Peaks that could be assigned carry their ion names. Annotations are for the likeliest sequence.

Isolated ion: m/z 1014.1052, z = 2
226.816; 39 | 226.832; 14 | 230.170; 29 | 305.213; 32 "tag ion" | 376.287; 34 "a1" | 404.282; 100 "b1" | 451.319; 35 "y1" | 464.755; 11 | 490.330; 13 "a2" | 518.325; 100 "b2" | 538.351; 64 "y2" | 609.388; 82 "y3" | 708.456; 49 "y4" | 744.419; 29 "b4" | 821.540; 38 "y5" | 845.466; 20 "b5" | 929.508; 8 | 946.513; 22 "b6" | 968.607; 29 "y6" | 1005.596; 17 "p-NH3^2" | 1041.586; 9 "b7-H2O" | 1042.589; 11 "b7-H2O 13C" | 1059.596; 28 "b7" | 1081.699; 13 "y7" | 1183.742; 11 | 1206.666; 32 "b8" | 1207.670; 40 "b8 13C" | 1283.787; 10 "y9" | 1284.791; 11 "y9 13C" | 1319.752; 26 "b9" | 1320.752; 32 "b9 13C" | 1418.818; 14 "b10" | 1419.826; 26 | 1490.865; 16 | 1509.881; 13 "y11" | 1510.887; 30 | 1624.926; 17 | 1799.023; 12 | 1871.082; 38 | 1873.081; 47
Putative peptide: [TMTpro]-VNPETTLFLVASK[TMTpro]
Assignment confidence: 0.99
Lower-ranked matches: none
Matched intensity: 75%
Bond coverage: 11 of 12
Observed mass: 2026.196 Da
Order not shown by the fragments: P3-E4

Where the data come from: The digestion used trypsin. The data come from Orbitrap Fusion Lumos.